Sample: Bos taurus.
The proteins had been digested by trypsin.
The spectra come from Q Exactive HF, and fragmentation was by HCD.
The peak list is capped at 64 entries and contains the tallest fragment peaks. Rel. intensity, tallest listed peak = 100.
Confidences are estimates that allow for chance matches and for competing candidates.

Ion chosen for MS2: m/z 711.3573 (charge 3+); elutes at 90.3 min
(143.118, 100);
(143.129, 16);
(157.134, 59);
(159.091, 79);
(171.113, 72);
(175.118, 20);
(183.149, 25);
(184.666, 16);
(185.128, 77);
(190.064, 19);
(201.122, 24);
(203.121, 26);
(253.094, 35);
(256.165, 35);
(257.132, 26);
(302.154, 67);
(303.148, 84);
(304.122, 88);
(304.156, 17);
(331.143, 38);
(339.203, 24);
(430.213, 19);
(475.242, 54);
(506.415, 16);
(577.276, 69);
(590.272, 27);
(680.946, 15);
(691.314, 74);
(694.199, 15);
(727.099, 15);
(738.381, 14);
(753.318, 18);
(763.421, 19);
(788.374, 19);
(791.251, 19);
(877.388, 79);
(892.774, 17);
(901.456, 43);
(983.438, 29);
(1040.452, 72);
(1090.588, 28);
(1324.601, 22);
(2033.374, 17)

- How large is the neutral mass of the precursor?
  Using (m/z − 1.00728) × 3, the mass is 2131.050 Da.

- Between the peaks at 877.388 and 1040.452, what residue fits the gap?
  Gap of 163.064 observed, consistent with residue mass 163.063 for tyrosine (Y).

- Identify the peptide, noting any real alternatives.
    AIAVDPIQGNLYWTDWNR [0.99]

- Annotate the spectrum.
  y1 +R = 175.118, y3 +WN = 475.242, y4 +D = 590.272, y5 +T = 691.314, y6 +W = 877.388, y7 +Y = 1040.452, y8^2+ +L = 577.276, y10 +GN = 1324.601, b2 +AI = 185.128, b3 +A = 256.165, a2 = 157.134, internal AV-CO = 143.118, internal AV = 171.113, internal PIQ = 339.203, imm W = 159.091

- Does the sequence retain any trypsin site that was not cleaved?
  It has none.

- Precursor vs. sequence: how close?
  Theoretical m/z 711.3568; mass error +0.6 ppm.

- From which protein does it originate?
  Nidogen-2 (NID2, A7E306), residues 1164 to 1181.